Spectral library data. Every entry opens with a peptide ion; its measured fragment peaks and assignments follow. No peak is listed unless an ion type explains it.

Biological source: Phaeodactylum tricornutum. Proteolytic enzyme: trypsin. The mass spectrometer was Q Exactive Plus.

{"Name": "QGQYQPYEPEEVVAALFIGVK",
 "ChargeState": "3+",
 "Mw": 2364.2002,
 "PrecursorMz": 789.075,
 "masses": [297.118,303.202,314.144,356.144,390.164,416.286,455.211,460.181,477.209,518.220,563.356,588.246,605.267,676.436,747.474,818.509,865.380,994.422],
 "heights": [47.3,25.5,12.8,100.0,29.7,14.8,14.6,17.5,16.6,16.4,19.7,31.8,30.9,17.1,51.0,80.6,18.8,30.4],
 "assignment": ["b3-NH3","y3","b3","int EPE","int PYE","y4","int PEEV","b4-NH3","b4","int QPYE","y5","b5-NH3","b5","y6","y7","y8","b7","b8"]}
Probability: 0.99

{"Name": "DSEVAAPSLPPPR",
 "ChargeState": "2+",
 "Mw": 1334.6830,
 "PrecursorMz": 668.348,
 "masses": [102.055,158.092,175.071,175.119,185.056,203.066,240.135,242.149,298.140,314.098,316.150,332.108,369.221,382.225,413.167,431.179,449.252,466.277,502.215,573.253,666.391,763.445,834.486,905.520,1004.586],
 "heights": [26.5,3.9,6.4,22.1,12.9,12.0,4.9,5.3,11.9,35.6,5.6,24.1,4.2,4.8,4.3,10.1,10.6,40.8,9.0,4.1,4.6,100.0,28.1,49.0,8.0],
 "assignment": ["immonium E","y1-NH3","a2","y1","b2-H2O","b2","int AAP","int VAA","int SEV-H2O","b3-H2O","int SEV","b3","y3","y7 2+","b4-H2O","b4","y4-NH3","y4","b5","b6","y6","y7","y8","y9","y10"]}
Probability: 0.99

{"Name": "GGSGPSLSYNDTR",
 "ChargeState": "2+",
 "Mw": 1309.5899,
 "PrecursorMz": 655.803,
 "masses": [115.050,136.075,158.091,175.118,184.070,202.080,224.103,241.092,242.112,276.165,391.192,425.174,505.230,526.750,555.264,668.294,755.328,868.418,955.434,1052.502,1109.507],
 "heights": [7.5,62.3,14.6,64.3,8.4,6.4,6.9,21.7,15.1,82.9,4.7,6.2,4.2,23.7,7.0,25.9,100.0,28.7,26.1,29.9,7.2],
 "assignment": ["b2","immonium Y","y1-NH3","y1","b3-H2O","b3","int SGP-H2O","b4-H2O","int SGP","y2","y3","b6-H2O","y4","y9 2+","y10 2+","y5","y6","y7","y8","y9","y10"]}
Probability: 0.99

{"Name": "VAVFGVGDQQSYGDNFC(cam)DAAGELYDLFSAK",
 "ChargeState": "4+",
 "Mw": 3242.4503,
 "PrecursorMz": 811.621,
 "masses": [229.118,243.134,258.107,262.117,270.180,276.066,300.157,301.112,304.164,305.181,347.101,375.201,377.143,417.249,446.277,452.250,474.270,545.341,565.335,573.337,680.361,843.421,873.442,956.508,1085.546,1142.575,1213.610,1284.639],
 "heights": [27.6,10.8,18.0,9.8,42.7,13.2,11.0,8.8,13.1,50.2,32.9,10.6,10.3,11.7,8.8,34.6,49.2,12.8,38.8,37.7,50.8,100.0,10.5,54.1,28.8,90.1,13.0,13.3],
 "assignment": ["int DL","int EL","int DAA","int NF","b3","int C(cam)D","int GEL","int GDQ","int VFG","y3","int C(cam)DA","int AVFG","int DNF","b4","a5","y4","b5","a6","y5","b6","y6","y7","b9","y8","y9","y10","y11","y12"]}
Probability: 0.99